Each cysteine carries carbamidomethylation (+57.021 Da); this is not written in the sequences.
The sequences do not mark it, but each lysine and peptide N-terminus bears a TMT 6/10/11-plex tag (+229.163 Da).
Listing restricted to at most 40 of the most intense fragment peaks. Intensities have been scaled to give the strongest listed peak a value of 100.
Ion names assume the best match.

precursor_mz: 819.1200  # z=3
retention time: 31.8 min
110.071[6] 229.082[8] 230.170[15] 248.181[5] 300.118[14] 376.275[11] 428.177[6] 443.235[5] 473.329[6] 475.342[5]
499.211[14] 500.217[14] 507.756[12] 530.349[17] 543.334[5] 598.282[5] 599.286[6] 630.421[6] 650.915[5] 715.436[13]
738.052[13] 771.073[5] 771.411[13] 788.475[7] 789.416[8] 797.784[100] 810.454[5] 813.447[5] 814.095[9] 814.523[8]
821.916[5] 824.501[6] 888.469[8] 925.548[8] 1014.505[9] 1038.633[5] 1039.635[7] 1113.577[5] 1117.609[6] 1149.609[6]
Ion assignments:
- y1, 376.275
- y2, 475.342
- y5, 814.523
- y7^2+, 650.915
- y8^2+, 715.436
- y6-18, 925.548
- parent-64^3+, 797.784
- parent-17^3+, 813.447
- tag ion, 230.170
Proposed sequence: GTM[Oxidation]TFQDEKEPIEVK - fairly high
Chemical formula: C100[13C]12H182N21[15N]3O34S; Monoisotopic mass: 2454.3285 Da; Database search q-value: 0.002; Observed mass: 2454.338 Da; Residues whose order the peaks leave open: G1-D7, K9-E10, P11-E13

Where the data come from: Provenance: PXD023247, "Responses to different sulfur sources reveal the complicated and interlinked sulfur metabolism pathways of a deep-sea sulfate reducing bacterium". The sample is from Oceanidesulfovibrio marinus. Experimental condition: run type: fraction series; strain: CS1; material: cells. Proteins were cut into peptides with trypsin. Instrument: Q Exactive Plus (fragmentation by HCD).